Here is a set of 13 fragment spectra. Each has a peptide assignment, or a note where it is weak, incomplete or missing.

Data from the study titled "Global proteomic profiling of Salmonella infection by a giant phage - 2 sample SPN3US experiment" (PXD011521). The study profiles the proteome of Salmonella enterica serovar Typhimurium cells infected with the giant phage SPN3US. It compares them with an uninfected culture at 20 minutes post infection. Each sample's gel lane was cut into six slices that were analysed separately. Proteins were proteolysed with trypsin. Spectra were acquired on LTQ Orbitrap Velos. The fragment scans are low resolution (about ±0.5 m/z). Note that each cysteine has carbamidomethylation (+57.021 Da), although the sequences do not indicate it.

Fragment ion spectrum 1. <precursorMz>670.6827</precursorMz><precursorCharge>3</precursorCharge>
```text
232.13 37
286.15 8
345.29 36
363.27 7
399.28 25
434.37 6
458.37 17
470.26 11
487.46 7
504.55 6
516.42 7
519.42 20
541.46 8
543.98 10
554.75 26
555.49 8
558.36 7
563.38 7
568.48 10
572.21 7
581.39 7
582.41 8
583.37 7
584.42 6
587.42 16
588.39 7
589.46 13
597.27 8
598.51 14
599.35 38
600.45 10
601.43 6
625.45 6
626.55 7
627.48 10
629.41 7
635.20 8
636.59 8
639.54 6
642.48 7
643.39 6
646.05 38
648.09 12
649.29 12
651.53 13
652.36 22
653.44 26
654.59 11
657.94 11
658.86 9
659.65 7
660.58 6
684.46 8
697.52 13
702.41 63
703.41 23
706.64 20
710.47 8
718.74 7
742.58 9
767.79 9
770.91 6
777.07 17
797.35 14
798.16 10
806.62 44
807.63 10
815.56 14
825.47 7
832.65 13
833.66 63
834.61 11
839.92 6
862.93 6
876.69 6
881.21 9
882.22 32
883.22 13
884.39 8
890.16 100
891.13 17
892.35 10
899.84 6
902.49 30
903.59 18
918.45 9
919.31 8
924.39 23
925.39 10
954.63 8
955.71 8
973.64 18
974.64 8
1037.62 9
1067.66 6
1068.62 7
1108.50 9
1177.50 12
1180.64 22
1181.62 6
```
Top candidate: [+42.0106]-ENIAEPDILASLDELIGR (strong, 85%)
Theoretical neutral mass: 2009.0317 Da
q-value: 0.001
Fragment matches: y2 at 232.13, b2 at 286.15, y3 at 345.29, b3 at 399.28, y4 at 458.37, b4 at 470.26, y9 2+ at 487.46, b9 2+ at 519.42, y10 2+ at 543.98, b10 2+ at 554.75, b5-H2O at 581.39, y5 at 587.42, y5 13C at 588.39, b11-H2O 2+ at 589.46, b11 2+ at 598.51, b5 at 599.35, b12-H2O 2+ at 646.05, y12 2+ at 657.94, y6-H2O at 684.46, y6 at 702.41, y6 13C at 703.41, y13 2+ at 706.64, y14 2+ at 770.91, b14 2+ at 777.07, y15 2+ at 806.62, y7 at 815.56, b15 2+ at 833.66, b16-H2O 2+ at 881.21, b16 2+ at 890.16, y8 at 902.49, y8 13C at 903.59, b17 2+ at 918.45, b8 at 924.39, b8 13C at 925.39, y9 at 973.64, y9 13C at 974.64, b9 at 1037.62, y10-H2O at 1068.62

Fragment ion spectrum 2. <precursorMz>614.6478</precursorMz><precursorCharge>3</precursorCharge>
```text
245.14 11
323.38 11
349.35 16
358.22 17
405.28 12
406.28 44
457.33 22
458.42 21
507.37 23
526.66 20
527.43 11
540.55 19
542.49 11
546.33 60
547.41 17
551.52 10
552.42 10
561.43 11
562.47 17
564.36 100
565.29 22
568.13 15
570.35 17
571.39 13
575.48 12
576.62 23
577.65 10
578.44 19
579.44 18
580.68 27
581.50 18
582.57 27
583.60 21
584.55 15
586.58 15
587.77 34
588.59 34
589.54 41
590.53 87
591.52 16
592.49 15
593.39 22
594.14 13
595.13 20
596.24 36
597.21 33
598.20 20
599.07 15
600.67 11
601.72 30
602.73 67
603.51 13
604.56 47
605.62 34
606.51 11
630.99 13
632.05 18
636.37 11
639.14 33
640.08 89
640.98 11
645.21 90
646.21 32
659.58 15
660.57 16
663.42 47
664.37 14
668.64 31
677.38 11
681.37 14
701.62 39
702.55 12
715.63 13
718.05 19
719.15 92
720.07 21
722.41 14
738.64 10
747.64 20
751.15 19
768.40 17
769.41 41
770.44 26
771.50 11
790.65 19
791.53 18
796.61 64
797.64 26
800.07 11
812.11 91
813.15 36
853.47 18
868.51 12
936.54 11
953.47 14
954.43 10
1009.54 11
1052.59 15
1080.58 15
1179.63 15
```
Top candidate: KGYP[+15.9949]LAYVGDVVGTGSSR (moderate, 65%)
Fragment matches: y3 or b3 at 349.35, b7 2+ at 405.28, y4 at 406.28, y5 at 507.37, y6 at 564.36, y6 13C at 565.29, b5 at 575.48, b11 2+ at 590.53, b12 2+ at 640.08, y7 at 663.42, y7 13C at 664.37, b13 2+ at 668.64, b14 2+ at 719.15, y15 2+ or b15 2+ at 747.64, b10 at 1080.58, b11 at 1179.63

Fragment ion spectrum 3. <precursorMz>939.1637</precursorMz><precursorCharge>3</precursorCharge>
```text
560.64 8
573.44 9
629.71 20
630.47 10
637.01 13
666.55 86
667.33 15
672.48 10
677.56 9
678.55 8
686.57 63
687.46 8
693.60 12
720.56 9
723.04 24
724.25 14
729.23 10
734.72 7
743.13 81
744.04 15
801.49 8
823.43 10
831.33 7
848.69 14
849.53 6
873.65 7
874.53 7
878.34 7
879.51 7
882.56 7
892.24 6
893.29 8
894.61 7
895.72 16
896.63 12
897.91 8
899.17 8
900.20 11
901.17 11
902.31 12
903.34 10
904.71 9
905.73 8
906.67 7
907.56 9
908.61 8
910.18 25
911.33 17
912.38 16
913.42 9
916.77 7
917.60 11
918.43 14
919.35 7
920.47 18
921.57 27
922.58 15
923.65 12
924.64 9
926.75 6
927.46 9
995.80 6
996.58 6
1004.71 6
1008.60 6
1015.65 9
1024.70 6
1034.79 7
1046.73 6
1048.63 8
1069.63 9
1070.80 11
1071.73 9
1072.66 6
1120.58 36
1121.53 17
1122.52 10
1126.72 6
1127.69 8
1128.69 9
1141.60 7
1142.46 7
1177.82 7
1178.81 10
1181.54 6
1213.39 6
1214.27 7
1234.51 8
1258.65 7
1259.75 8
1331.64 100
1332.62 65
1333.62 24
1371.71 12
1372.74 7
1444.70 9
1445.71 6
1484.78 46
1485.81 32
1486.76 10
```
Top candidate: VQ[+0.9840]QLIHPGAEALLLPNPISVEMSAMR (weak, 50%); or VQQ[+0.9840]LIHPGAEALLLPNPISVEMSAMR (very weak, 35%)
The site of the modification is ambiguous.
Fragment matches (best match): b11 2+ at 573.44, y12 2+ at 666.55, b13 2+ at 686.57, y13 2+ at 723.04, y6 at 724.25, b14 2+ at 743.13, y7 at 823.43, b16 2+ at 848.69, y8-NH3 at 893.29, b20 2+ at 1046.73, y20 2+ at 1048.63, y10 at 1120.58, y10 13C at 1121.53, y11 at 1234.51, b12 at 1258.65, y12 at 1331.64, y12 13C at 1332.62, b13 at 1371.71, b13 13C at 1372.74, y13 at 1444.70, y13 13C at 1445.71, b14 at 1484.78, b14 13C at 1485.81

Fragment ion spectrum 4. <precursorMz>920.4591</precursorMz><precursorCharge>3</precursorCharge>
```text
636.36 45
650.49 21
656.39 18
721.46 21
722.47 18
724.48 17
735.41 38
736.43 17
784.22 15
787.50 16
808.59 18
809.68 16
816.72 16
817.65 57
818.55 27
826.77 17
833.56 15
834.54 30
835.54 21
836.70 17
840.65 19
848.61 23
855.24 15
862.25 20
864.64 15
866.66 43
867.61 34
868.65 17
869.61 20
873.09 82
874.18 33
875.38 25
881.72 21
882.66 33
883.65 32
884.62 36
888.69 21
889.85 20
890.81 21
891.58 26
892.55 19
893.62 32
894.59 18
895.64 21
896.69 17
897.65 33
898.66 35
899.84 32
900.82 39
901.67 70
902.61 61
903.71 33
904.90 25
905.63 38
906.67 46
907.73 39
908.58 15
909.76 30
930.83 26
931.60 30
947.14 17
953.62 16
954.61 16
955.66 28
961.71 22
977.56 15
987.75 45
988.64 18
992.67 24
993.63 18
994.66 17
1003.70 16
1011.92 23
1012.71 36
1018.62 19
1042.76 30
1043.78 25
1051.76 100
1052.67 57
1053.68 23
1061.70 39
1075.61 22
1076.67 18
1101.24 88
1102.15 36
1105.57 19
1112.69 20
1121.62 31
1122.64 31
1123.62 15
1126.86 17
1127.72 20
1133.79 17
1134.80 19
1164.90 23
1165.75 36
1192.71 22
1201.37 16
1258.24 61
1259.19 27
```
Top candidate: LEDAQVQLENNRLEQELVMMAQR picked at isotope +2 (very strong, 98%)
Theoretical neutral mass: 2756.3585 Da
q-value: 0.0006
Fragment matches: y5 at 636.36, b6 at 656.39, y6 at 735.41, y6 13C at 736.43, y7 at 848.61, y14 2+ at 866.66, b8 at 897.65, b16 2+ at 955.66, y8 at 977.56, y16 2+ at 987.75, y17 2+ at 1051.76, b18 2+ at 1061.70, y18 2+ at 1101.24, y9 at 1105.57, b20 2+ at 1192.71, y21 2+ at 1258.24

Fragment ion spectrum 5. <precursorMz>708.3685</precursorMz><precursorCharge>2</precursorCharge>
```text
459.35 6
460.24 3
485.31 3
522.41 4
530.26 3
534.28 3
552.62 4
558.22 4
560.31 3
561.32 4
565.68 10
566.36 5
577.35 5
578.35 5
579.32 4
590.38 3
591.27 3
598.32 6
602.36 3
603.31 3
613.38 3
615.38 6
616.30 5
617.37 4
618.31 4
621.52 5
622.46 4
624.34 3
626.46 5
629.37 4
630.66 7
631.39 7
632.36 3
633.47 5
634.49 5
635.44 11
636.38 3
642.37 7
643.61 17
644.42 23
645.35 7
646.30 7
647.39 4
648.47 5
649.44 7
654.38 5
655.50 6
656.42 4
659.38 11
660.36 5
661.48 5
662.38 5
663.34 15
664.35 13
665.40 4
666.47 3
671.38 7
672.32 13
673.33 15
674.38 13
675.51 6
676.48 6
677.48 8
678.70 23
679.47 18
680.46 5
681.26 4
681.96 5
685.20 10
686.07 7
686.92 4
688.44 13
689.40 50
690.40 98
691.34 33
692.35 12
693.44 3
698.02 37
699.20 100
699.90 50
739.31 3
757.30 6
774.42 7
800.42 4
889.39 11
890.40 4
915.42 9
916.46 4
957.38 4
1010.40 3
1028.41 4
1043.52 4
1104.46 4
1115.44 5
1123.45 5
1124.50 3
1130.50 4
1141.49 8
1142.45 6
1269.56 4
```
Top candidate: none found

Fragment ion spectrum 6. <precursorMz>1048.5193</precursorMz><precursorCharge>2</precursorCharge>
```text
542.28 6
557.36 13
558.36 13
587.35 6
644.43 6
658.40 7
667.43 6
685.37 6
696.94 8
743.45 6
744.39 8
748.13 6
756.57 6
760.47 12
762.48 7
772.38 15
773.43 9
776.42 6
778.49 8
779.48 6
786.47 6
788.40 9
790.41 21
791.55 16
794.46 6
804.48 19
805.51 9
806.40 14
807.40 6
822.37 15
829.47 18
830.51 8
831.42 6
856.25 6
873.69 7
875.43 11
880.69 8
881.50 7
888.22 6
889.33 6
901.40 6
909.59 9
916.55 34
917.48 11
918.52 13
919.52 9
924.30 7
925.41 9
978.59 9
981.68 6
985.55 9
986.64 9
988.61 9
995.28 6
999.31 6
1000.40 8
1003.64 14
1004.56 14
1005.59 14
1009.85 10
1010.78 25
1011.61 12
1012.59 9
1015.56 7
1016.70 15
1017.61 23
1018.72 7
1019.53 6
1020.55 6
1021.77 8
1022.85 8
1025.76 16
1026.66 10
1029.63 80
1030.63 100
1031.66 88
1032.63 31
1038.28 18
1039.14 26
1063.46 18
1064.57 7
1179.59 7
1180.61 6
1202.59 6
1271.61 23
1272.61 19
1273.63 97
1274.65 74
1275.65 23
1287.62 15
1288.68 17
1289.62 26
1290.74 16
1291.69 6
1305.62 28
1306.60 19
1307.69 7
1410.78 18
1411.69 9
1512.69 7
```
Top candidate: MFAYATHPIFSGNAANNLR picked at isotope +1 (strong, 90%)
Theoretical neutral mass: 2094.0105 Da
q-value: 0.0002
Fragment matches: y5 at 587.35, y6 at 658.40, b6-H2O at 667.43, b6 at 685.37, y14 2+ at 756.57, y7 at 772.38, y7 13C at 773.43, a7 at 794.46, b7-H2O at 804.48, b7-H2O 13C at 805.51, b7 at 822.37, y8 at 829.47, y8 13C at 830.51, b8-H2O at 901.40, y9 at 916.55, y9 13C at 917.48, precursor-H2O 2+ at 1039.14, y10 at 1063.46, y10 13C at 1064.57, b10 at 1179.59, b10 13C at 1180.61, y12 at 1273.63, y12 13C at 1274.65, b12-H2O at 1305.62, b12-H2O 13C at 1306.60, y13 at 1410.78, y13 13C at 1411.69

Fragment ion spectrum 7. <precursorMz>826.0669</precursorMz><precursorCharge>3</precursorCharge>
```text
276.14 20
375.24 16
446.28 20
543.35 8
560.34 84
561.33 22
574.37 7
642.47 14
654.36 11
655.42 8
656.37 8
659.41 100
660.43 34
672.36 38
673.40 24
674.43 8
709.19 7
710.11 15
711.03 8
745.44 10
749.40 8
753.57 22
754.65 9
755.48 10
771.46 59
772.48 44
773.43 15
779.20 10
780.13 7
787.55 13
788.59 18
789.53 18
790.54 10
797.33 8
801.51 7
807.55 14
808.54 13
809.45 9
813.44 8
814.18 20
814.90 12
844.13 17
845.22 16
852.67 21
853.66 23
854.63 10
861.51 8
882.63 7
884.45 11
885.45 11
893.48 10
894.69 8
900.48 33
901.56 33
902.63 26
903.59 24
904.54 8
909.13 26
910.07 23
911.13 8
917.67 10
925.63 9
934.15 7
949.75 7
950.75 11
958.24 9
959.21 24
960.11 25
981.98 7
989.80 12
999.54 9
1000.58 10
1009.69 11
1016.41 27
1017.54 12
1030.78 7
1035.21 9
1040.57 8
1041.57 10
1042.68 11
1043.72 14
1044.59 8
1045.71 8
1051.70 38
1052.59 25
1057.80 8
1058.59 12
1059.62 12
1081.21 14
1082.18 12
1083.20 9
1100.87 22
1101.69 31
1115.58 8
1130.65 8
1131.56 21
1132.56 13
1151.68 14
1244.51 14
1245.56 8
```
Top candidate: no peptide assigned

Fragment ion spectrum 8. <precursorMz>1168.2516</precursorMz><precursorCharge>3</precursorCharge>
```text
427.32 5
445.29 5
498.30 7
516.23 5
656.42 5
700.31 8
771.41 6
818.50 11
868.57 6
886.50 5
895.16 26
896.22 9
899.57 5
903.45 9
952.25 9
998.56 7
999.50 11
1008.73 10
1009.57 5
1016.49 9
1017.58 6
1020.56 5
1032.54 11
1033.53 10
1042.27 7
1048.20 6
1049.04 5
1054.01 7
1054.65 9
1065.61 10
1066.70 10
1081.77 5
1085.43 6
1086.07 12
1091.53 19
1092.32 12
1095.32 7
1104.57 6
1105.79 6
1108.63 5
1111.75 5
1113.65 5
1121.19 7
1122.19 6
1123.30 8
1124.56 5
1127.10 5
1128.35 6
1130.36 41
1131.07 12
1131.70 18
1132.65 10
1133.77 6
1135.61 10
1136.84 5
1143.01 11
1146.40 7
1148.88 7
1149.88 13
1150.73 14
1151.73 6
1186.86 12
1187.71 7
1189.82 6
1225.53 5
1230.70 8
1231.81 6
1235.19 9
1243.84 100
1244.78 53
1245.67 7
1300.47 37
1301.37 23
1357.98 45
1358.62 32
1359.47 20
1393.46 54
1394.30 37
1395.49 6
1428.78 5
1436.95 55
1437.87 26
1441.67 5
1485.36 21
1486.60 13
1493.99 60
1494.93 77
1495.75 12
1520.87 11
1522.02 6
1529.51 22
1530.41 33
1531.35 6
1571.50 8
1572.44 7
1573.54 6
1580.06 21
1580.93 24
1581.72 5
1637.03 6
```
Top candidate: TEITANSADINIEDLISQEDVVVTLSHQGYVK picked at isotope +1 (weak, 55%); or TEITANSADIN[+0.9840]IEDLISQEDVVVTLSHQGYVK (very weak, 15%); or TEITANSADINIEDLISQ[+0.9840]EDVVVTLSHQGYVK (very weak, 10%)
Fragment matches (best match): b4-H2O at 427.32, b4 at 445.29, b5-H2O at 498.30, b5 at 516.23, b8-NH3 at 771.41, y7 at 818.50, y16 2+ at 895.16, b9 at 903.45, b10-H2O at 998.56, b10 at 1016.49, b10 13C at 1017.58, y9 at 1032.54, y19 2+ at 1065.61, y30 3+ at 1091.53, y20 2+ at 1130.36, y10 at 1131.70, y10 13C at 1132.65, y21 2+ at 1186.86, y11 at 1230.70, y11 13C at 1231.81, y22 2+ at 1243.84, y23 2+ at 1300.47, y24 2+ at 1357.98, y25 2+ at 1393.46, y26 2+ at 1436.95, y27 2+ at 1493.99, y28 2+ at 1529.51, y29 2+ at 1580.06

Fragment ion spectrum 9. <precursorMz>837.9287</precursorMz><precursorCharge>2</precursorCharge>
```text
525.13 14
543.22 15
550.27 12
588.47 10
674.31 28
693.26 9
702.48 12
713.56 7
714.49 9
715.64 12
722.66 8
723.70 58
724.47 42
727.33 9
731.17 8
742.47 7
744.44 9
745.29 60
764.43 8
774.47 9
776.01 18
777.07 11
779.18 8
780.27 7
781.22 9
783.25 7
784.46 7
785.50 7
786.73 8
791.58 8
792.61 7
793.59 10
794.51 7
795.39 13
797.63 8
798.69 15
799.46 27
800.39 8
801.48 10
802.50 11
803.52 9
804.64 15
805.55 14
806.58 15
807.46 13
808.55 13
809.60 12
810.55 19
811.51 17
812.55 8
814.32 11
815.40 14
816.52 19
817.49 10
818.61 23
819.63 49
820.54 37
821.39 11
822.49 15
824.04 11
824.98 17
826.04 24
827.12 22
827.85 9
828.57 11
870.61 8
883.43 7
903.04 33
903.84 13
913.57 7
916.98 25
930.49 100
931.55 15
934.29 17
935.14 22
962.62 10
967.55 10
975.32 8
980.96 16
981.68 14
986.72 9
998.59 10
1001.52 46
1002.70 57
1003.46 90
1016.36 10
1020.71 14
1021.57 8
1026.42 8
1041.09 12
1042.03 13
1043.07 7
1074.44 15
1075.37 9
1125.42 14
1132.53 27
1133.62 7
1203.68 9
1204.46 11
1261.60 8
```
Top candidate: [+26.0157]-AGATSEMAPALVAAFGGK (very weak, 35%)
Fragment matches: b6-H2O at 525.13, b6 at 543.22, y6 at 550.27, b7 at 674.31, b8-H2O at 727.33, y8-H2O at 744.44, b8 at 745.29, y10 at 930.49, y10 13C at 931.55, y11 at 1001.52, b11 at 1026.42, b12 at 1125.42, y12 at 1132.53, y12 13C at 1133.62, y13 at 1261.60

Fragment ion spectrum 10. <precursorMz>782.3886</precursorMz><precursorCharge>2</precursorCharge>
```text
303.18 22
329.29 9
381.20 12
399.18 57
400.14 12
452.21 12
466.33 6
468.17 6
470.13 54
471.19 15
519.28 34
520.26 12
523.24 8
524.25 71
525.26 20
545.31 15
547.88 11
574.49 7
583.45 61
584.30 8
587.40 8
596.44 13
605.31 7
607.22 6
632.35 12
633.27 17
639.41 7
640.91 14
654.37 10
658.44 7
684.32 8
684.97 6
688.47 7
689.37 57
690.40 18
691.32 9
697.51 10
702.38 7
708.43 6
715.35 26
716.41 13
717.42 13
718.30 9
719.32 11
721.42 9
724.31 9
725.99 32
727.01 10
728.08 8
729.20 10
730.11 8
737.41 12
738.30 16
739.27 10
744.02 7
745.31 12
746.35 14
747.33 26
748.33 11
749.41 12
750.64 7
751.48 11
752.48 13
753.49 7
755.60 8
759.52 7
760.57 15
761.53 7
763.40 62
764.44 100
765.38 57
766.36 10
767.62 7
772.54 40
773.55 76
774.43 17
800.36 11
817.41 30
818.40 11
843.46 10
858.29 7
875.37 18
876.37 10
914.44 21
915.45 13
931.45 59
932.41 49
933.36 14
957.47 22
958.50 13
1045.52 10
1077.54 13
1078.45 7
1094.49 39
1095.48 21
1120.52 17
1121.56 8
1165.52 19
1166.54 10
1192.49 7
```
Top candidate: [+26.0157]-IGSDAYNQGLSEKR (weak, 60%)
Fragment matches: y2 at 303.18, b4-H2O at 381.20, b4 at 399.18, b4 13C at 400.14, b5-H2O at 452.21, y8 2+ at 466.33, b5 at 470.13, b5 13C at 471.19, y4 at 519.28, y4 13C at 520.26, y9 2+ at 547.88, y10 2+ at 583.45, a6 at 605.31, y5 at 632.35, b6 at 633.27, y11 2+ at 640.91, y12 2+ at 684.32, y6 at 689.37, y6 13C at 690.40, b7-H2O at 729.20, b7 at 747.33, b7 13C at 748.33, precursor-H2O 2+ at 773.55, y7-NH3 at 800.36, y7 at 817.41, y7 13C at 818.40, b8-NH3 at 858.29, b8 at 875.37, b8 13C at 876.37, y8-NH3 or b9-H2O at 914.44, y8 at 931.45, b10 at 1045.52, y9-NH3 at 1077.54, y9-NH3 13C at 1078.45, y9 at 1094.49, y9 13C at 1095.48, y10 at 1165.52, y10 13C at 1166.54

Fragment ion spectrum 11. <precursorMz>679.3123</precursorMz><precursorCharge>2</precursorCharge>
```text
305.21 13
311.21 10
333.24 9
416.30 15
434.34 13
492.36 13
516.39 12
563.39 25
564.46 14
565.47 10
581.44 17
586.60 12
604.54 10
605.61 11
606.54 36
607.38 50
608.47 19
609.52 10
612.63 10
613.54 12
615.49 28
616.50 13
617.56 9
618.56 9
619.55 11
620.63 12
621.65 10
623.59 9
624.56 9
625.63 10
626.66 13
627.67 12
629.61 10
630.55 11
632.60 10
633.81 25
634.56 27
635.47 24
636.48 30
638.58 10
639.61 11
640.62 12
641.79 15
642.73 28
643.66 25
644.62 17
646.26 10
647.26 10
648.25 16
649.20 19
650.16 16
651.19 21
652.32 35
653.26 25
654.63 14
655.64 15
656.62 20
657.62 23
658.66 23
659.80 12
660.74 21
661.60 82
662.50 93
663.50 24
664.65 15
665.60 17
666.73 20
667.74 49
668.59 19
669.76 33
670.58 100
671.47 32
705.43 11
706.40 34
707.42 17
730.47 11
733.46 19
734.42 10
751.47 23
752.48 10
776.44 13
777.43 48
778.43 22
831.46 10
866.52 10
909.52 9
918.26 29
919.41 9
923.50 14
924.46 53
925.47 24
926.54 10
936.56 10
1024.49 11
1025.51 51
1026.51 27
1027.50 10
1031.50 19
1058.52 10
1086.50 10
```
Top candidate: GAGFTFAVDDTQ[+0.9840]K (strong, 95%)
Theoretical neutral mass: 1356.6198 Da
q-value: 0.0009
Fragment matches: a4 at 305.21, b4 at 333.24, b5-H2O at 416.30, b5 at 434.34, y4 at 492.36, y5 at 607.38, y5 13C at 608.47, b7 at 652.32, precursor-H2O 2+ at 670.58, y6 at 706.40, y6 13C at 707.42, b8-H2O at 733.46, b8-H2O 13C at 734.42, b8 at 751.47, b8 13C at 752.48, y7 at 777.43, y7 13C at 778.43, b9 at 866.52, y8 at 924.46, y8 13C at 925.47, y9 at 1025.51, y9 13C at 1026.51

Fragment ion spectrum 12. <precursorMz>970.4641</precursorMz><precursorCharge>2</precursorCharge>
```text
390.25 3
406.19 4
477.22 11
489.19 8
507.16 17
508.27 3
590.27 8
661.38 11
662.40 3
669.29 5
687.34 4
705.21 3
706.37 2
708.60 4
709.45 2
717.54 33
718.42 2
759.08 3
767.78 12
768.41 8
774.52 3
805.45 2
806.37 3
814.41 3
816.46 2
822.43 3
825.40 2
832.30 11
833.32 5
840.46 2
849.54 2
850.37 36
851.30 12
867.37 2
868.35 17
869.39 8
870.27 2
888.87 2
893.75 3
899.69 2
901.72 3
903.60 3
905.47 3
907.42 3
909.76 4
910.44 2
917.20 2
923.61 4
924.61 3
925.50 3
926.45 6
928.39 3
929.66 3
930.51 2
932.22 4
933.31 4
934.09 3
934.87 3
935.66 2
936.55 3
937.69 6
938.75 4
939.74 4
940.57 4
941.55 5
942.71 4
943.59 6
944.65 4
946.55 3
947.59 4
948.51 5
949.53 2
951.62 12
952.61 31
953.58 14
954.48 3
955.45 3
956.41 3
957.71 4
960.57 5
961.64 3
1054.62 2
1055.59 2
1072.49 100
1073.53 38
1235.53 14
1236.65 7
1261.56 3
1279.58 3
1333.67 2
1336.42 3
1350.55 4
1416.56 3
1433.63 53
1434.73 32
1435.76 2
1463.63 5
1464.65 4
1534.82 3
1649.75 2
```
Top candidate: [+42.0106]-TFDTPTYPNSLALSADGK (strong, 85%)
Theoretical neutral mass: 1938.9211 Da
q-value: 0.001
Fragment matches: y4 at 390.25, b3 at 406.19, y5 at 477.22, b4-H2O at 489.19, b4 at 507.16, b4 13C at 508.27, y6 at 590.27, y7 at 661.38, y7 13C at 662.40, b6-H2O at 687.34, b6 at 705.21, y14 2+ at 717.54, y15 2+ at 767.78, y8 at 774.52, y16 2+ at 825.40, b7-H2O at 850.37, b7-H2O 13C at 851.30, b7 at 868.35, b7 13C at 869.39, y11 at 1072.49, y11 13C at 1073.53, y12 at 1235.53, y12 13C at 1236.65, b11-H2O at 1261.56, b11 at 1279.58, b12 at 1350.55, y14 at 1433.63, y14 13C at 1434.73, b13 at 1463.63, b13 13C at 1464.65, y15 at 1534.82, y16 at 1649.75

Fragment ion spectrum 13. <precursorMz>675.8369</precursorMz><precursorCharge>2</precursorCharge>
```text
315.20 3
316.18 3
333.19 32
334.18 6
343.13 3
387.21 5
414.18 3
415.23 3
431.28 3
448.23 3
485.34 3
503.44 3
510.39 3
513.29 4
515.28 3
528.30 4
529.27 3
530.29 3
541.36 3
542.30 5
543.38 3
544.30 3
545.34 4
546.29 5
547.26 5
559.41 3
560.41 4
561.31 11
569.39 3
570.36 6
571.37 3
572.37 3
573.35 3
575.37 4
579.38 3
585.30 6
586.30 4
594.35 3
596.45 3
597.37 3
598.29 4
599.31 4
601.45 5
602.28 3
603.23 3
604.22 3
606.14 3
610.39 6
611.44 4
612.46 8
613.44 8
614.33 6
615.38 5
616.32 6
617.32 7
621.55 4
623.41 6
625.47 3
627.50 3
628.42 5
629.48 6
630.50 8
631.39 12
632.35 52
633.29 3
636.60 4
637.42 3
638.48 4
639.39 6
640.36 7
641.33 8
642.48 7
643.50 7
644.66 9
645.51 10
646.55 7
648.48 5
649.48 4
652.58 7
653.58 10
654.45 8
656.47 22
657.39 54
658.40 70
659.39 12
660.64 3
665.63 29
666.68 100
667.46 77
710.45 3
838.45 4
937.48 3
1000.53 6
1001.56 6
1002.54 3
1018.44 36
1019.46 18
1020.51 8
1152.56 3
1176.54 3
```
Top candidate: [+42.0106]-RGGTVQYVDASR (moderate, 75%)
Fragment matches: y3-H2O at 315.20, y3 at 333.19, b4 at 414.18, y4 at 448.23, a5 at 485.34, b5 at 513.29, b6-H2O at 623.41, b6 at 641.33, precursor-H2O 2+ at 666.68, y7 at 838.45, y8 at 937.48, b9-H2O at 1000.53, b9 at 1018.44, b9 13C at 1019.46, y11 at 1152.56, b11 at 1176.54